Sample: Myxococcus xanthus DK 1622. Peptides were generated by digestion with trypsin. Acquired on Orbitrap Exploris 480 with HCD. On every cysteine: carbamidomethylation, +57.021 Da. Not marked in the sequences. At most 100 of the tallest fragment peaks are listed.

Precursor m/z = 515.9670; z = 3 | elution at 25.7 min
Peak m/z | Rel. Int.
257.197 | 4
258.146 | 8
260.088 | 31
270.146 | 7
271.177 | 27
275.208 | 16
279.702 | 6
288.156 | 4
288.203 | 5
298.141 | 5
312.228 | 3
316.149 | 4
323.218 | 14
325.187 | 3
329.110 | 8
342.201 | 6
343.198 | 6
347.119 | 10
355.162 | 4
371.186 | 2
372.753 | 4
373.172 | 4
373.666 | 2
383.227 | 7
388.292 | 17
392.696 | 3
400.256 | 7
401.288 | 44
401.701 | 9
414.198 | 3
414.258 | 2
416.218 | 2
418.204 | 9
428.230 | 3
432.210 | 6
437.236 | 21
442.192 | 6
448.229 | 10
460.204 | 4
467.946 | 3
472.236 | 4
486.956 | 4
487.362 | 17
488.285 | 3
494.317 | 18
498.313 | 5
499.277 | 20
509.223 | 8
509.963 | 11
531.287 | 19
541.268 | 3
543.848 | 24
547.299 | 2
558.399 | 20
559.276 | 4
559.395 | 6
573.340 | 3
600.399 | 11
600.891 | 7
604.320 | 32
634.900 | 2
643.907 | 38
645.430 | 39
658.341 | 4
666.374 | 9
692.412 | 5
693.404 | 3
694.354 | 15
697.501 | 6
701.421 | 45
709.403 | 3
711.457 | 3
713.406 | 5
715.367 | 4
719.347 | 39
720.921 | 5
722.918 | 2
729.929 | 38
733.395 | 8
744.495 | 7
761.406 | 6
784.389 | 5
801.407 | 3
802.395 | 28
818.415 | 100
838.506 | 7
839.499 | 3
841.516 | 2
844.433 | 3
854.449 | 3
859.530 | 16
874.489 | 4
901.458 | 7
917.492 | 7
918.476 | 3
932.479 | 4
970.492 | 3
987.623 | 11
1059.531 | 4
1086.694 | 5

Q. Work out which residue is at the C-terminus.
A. Lysine, K.

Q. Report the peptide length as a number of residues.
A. 15 residues in total.

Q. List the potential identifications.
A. SGDSIVKDVSAVLKK
Confidence: near certain
Also possible: none

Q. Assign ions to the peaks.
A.
275.208  y2
388.292  y3
487.362  y4
558.399  y5
279.702  y5 2+
645.430  y6
323.218  y6 2+
744.495  y7
372.753  y7 2+
859.530  y8
987.623  y9
494.317  y9 2+
1086.694  y10
543.848  y10 2+
643.907  y12 2+
701.421  y13 2+
467.946  y13 3+
729.929  y14 2+
486.956  y14 3+
260.088  b3
347.119  b4
460.204  b5
559.276  b6
802.395  b8
401.701  b8 2+
901.458  b9
1059.531  b11
257.197  y2-H2O
841.516  y8-H2O
634.900  y12-H2O 2+
692.412  y13-H2O 2+
720.921  y14-H2O 2+
329.110  b4-H2O
442.192  b5-H2O
541.268  b6-H2O
784.389  b8-H2O
392.696  b8-H2O 2+
970.492  b10-H2O
432.210  a5
509.963  p-H2O 3+
258.146  VSA internal
298.141  DSI-H2O internal
316.149  DSI internal
343.198  VKD internal
373.172  GDSI internal
Likely co-fragmented peptide: LVVDGVSWR (2+, m/z 515.79): b3 312.228, y3 448.229, y4 547.299, y5 604.320, y6 719.347, y7 818.415